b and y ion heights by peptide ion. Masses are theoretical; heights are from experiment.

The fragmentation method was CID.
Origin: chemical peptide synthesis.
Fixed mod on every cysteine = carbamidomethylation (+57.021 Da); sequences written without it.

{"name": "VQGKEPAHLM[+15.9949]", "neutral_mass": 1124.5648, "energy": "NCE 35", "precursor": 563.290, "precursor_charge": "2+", "Mz": [166.053,228.134,279.137,285.156,413.251,416.196,421.215,424.225,449.726,480.767,487.233,513.755,542.293,584.286,710.383,713.329,841.424,847.442,898.445,960.526], "int": [2,21,17,6,5,9,2,11,30,29,4,54,35,44,5,29,9,29,100,8], "annotation": ["y1","b2","y2","b3","b4","y3","y7++","b8++","y8++","b9++","y4","y9++","b5","y5","b7","y6","y7","b8","y8","b9"]}

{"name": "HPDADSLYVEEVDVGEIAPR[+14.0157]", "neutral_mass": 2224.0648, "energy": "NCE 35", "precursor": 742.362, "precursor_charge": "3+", "Mz": [286.187,357.224,368.667,470.309,485.272,499.733,536.210,564.254,599.351,614.314,628.775,656.373,663.849,678.309,736.326,755.441,785.357,813.868,845.438,870.468,878.389,899.389,902.952,934.931,969.536,970.450,995.984,998.458,1018.976,1127.500,1256.543], "int": [21,11,1,6,1,2,1,2,9,3,8,53,2,14,3,4,21,6,1,8,13,4,2,35,2,100,2,5,1,2,2], "annotation": ["y2","y3","b7++","y4","y9++","b9++","b5","b10++","y5","y11++","b11++","y6","y12++","b12++","b7","y7","b14++","b15++","y15++","y8","b16++","b8","y16++","b17++","y9","b18++","y18++","b9","b19++","b10","b11"]}

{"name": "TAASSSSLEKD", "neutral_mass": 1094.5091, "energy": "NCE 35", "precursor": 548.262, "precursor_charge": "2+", "Mz": [173.092,244.129,262.140,331.161,383.185,391.182,418.193,462.219,481.743,497.738,504.266,505.225,591.298,592.257,678.330,705.341,765.362,834.384,852.395,923.432,962.479,994.469], "int": [24,15,25,8,2,12,4,21,29,3,7,5,12,5,20,5,32,36,48,100,4,2], "annotation": ["b2","b3","y2","b4","y7++","y3","b5","y9++","b10++","y10++","y4","b6","y5","b7","y6","b8","y7","b9","y8","y9","b10","y10"]}

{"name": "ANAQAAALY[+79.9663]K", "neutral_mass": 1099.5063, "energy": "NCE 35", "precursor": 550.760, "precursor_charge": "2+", "Mz": [186.087,257.124,323.154,385.183,390.142,422.702,456.220,458.220,503.227,515.242,527.257,574.264,598.294,645.301,711.378,716.338,844.396,915.434,954.408], "int": [20,20,1,18,50,12,23,32,40,14,16,56,10,82,19,100,23,60,7], "annotation": ["b2","b3","y5++","b4","y2","y7++","b5","y8++","y3","y9++","b6","y4","b7","y5","b8","y6","y7","y8","b9"]}

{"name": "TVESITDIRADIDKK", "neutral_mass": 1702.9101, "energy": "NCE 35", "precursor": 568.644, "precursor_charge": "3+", "Mz": [201.123,275.208,330.166,479.788,503.319,530.282,537.301,543.793,587.825,644.367,687.883,689.383,715.362,746.357,752.404], "int": [8,4,2,12,1,2,4,1,11,6,14,3,5,2,100], "annotation": ["b2","y2","b3","y8++","y4","b5","y9++","b10++","y10++","y11++","y12++","y6","b13++","b7","y13++"]}

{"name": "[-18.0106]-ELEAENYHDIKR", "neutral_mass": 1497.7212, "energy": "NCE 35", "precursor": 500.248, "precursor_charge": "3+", "Mz": [175.119,208.653,225.123,266.166,303.214,354.166,416.298,425.203,473.249,531.325,537.770,554.246,573.289,637.810,668.289,831.352,1083.438], "int": [3,10,16,4,3,25,15,11,42,4,44,2,100,40,2,1,2], "annotation": ["y1","y3++","b2","y4++","y2","b3","y3","b4","y7++","y4","y8++","b5","y9++","y10++","b6","b7","b9"]}

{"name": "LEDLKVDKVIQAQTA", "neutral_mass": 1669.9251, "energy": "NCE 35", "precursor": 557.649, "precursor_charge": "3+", "Mz": [191.103,243.134,358.161,471.245,518.257,520.803,536.803,577.345,641.374,676.893,698.408,714.906,740.922,791.446,813.435], "int": [8,11,3,11,8,8,16,26,18,11,3,11,100,55,5], "annotation": ["y2","b2","b3","b4","y5","b9++","y10++","b10++","b11++","b12++","b6","y13++","b13++","b14++","b7"]}

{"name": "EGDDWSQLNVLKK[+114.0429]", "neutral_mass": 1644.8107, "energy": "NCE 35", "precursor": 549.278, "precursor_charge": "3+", "Mz": [187.071,195.129,251.671,261.156,301.205,302.098,358.227,389.251,414.769,417.125,478.798,502.335,522.314,601.403,603.205,615.354,672.867,690.237,693.338,715.446,730.381,758.891,818.295,828.530,931.379,1045.422], "int": [2,1,4,8,7,1,12,9,19,5,14,33,100,8,3,28,12,2,4,17,3,7,5,4,1,1], "annotation": ["b2","y2++","y3++","y1","y4++","b3","y5++","y2","y6++","b4","y7++","y3","y8++","y4","b5","y9++","y10++","b6","b12++","y5","y11++","y12++","b7","y6","b8","b9"]}

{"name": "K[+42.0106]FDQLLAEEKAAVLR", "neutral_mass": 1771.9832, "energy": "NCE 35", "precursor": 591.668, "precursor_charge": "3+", "Mz": [288.203,318.181,329.224,387.271,393.745,433.208,458.309,494.261,529.346,550.327,561.267,606.869,622.830,657.441,658.348,670.898,674.351,693.867,728.412,743.401,786.483,787.435,801.946,858.472,915.526,986.563,987.515,1116.557], "int": [2,8,2,3,3,4,7,11,13,13,4,7,1,4,3,13,5,1,100,2,4,4,20,2,2,3,3,1], "annotation": ["y2","b2","y6++","y3","y7++","b3","y4","b8++","y5","y10++","b4","y11++","b10++","y6","b11++","y12++","b5","b12++","y13++","b13++","y7","b6","y14++","b7","y8","y9","b8","b9"]}

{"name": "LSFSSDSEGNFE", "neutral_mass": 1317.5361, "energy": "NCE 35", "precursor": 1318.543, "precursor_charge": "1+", "Mz": [595.236,637.283,682.268,724.315,797.295,853.357,884.327,910.379,971.359,1024.422,1118.427,1171.490,1205.459], "int": [3,4,12,3,5,14,8,7,25,36,35,100,3], "annotation": ["y5","b6","y6","b7","y7","b8","y8","b9","y9","b10","y10","b11","y11"]}

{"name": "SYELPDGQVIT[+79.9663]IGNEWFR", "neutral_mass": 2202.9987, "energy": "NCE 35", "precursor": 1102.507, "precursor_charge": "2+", "Mz": [380.145,493.229,508.267,637.309,705.309,751.352,762.330,807.869,808.374,856.396,890.389,912.938,921.458,977.459,989.457,1058.991,1215.556,1283.556,1314.624,1396.640,1499.704,1614.731,1696.747,1711.784], "int": [5,4,5,2,2,4,2,11,100,27,5,15,10,3,11,2,7,4,6,8,5,6,1,9], "annotation": ["b3","b4","y3","y4","b6","y5","b7","y13++","y6","y14++","b8","y15++","y7","y16++","b9","y17++","y9","b11","y10","b12","y12","y13","b15","y14"]}

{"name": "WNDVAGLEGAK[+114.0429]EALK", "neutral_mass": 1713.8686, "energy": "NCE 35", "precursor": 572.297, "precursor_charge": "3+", "Mz": [260.197,301.130,331.234,351.711,387.229,416.156,460.277,480.261,515.225,536.803,565.314,586.262,600.833,628.307,643.283,650.367,692.828,702.414,707.880,728.347,756.367,764.902,773.452,784.889,830.473,885.410,942.432,959.516,1013.469,1129.621], "int": [9,9,8,4,8,46,14,10,7,9,24,4,71,1,7,30,3,19,100,4,25,32,6,10,34,3,3,8,5,2], "annotation": ["y2","b2","y3","y5++","y6++","b3","y4","y8++","b4","y9++","y10++","b5","y11++","b11++","b6","y12++","b12++","y5","y13++","b13++","b7","y14++","y6","b14++","y7","b8","b9","y8","b10","y10"]}

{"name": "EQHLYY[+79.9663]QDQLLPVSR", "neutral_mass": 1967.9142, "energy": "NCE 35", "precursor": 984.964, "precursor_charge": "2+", "Mz": [395.167,406.753,458.272,508.251,571.356,671.315,684.440,699.790,731.342,756.332,787.884,804.858,812.499,854.393,856.414,897.909,914.344,920.443,927.526,1055.584,1157.430,1285.489,1298.614,1398.573,1461.677,1511.657,1574.761,1707.778], "int": [4,2,68,2,22,3,6,1,2,5,3,2,20,5,19,5,4,100,15,7,5,2,14,4,19,23,7,2], "annotation": ["b3","y7++","y4","b4","y5","b5","y6","b10++","y11++","b11++","y12++","b12++","y7","b13++","y13++","b14++","b6","y14++","y8","y9","b8","b9","y10","b10","y11","b11","y12","b13"]}

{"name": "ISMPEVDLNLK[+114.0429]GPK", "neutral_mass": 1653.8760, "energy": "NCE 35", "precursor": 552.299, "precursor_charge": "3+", "Mz": [201.123,244.166,301.187,332.164,442.272,499.785,543.325,613.841,656.409,657.328,662.367,677.855,706.366,727.887,754.893,770.452,771.403,772.355,883.536,999.482], "int": [9,1,7,1,10,2,7,3,3,2,100,1,2,73,4,4,55,44,1,2], "annotation": ["b2","y2","y3","b3","y7++","y8++","y4","y10++","y5","b6","y11++","b11++","b12++","y12++","b13++","y6","y13++","b7","y7","b9"]}